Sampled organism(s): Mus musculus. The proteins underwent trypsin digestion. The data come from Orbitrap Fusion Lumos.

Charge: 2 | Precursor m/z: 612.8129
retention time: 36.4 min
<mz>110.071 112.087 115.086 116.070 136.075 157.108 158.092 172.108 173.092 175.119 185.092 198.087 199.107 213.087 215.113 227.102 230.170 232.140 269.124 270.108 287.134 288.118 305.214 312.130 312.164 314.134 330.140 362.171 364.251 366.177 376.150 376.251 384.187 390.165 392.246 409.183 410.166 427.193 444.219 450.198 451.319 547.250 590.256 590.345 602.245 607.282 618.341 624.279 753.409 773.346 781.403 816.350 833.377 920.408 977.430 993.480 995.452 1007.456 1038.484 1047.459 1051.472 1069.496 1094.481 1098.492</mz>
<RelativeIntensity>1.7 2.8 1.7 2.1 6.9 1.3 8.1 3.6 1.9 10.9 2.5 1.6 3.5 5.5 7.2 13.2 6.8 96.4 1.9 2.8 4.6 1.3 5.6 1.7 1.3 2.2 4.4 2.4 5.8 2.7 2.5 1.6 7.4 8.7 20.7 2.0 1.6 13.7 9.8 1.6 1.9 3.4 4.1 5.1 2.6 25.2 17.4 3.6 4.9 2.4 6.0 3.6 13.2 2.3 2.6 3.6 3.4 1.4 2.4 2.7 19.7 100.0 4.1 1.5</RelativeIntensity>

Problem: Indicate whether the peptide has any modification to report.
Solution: Yes, it bears a TMTpro tag on the N-terminus.

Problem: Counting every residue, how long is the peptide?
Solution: The peptide is 8 residues long.

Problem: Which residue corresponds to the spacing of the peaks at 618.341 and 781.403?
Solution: Delta = 163.062; match: tyrosine (Y) (residue mass 163.063).

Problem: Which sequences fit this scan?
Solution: [TMTpro]-SPEYPDGR [secure]

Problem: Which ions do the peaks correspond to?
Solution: R-NH3 immonium (112.087) | Y immonium (136.075) | y1-H2O+ (157.108) | y1-NH3+ (158.092) | y1+ (175.119) | int PD-CO (185.092) | int PE-CO (199.107) | int PD (213.087) | y2-NH3+ (215.113) | int PE (227.102) | y2+ (232.140) | int PDG (270.108) | cleaved tag (305.214) | y3-NH3+ (330.140) | a1+ (364.251) | int YPD (376.150) | int PEY (390.165) | b1+ (392.246) | y4-NH3+ (427.193) | y4+ (444.219) | y5-NH3+ (590.256) | a3+ (590.345) | int PEYPD (602.245) | y5+ (607.282) | b3+ (618.341) | a4+ (753.409) | b4+ (781.403) | y7-NH3+ (816.350) | y7+ (833.377) | b6+ (993.480)

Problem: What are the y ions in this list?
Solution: y1, y2, y4, y5 and y7.

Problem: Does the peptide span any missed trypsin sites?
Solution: None present.

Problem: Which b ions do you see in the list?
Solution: b1, b3, b4 and b6.